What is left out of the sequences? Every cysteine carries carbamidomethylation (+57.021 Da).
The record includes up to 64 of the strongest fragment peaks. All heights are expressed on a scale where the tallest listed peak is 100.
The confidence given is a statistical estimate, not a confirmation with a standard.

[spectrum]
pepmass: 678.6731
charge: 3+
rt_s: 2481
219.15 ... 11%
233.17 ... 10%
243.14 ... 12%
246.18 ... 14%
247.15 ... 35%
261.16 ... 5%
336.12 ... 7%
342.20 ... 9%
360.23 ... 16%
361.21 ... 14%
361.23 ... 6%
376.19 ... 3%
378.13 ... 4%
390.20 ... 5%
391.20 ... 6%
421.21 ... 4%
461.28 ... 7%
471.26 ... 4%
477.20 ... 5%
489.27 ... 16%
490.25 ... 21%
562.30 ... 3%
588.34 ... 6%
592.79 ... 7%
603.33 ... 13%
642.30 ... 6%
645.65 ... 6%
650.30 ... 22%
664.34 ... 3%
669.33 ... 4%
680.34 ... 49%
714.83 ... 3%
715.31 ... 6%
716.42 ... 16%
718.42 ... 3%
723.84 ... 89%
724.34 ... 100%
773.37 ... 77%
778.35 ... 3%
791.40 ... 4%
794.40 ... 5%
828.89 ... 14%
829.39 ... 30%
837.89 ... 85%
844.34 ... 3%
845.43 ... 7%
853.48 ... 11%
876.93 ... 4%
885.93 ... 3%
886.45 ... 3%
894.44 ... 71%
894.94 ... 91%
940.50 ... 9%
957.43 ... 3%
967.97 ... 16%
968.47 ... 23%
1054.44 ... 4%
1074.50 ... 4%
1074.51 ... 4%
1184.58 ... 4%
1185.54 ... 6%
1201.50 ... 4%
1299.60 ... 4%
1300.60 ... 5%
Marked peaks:
ion	m/z
y2	246.18
y3	361.21
y4	490.25
y5	603.33
y6	716.42
y7	853.48
y8	940.50
y10	1184.58
y10++	592.79
y11	1299.60
y11++	650.30
y12++	723.84
y13++	773.37
y14++	837.89
y15++	894.44
y16++	967.97
b2	247.15
b3	360.23
b4	489.27
b5	588.34
y12-H2O++	714.83
y14-H2O++	828.89
y14-NH3++	829.39
y15-NH3++	885.93
b4-H2O	471.26
b11-H2O	1300.60
a2	219.15
a4	461.28
internal IEV	342.20
internal EVF	376.19
internal FDD	378.13
internal FIE	390.20
internal VFDD	477.20
y12++ iso1	724.34
y15++ iso1	894.94
y16++ iso1	968.47
Top hit: VFIEVFDDESHLLEDVK
P(correct): 0.99
Lower-ranked matches: none found
Modifications: none | Precursor mass error: -0.9 ppm | Matched intensity: 82% | Precursor neutral mass: 2032.997 Da | Stretches of unproven order: D8-E9, V16-K17

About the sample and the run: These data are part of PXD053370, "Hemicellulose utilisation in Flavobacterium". The analysed material came from Flavobacterium sp. F52. For digestion, trypsin was used. Data acquired on Orbitrap Fusion.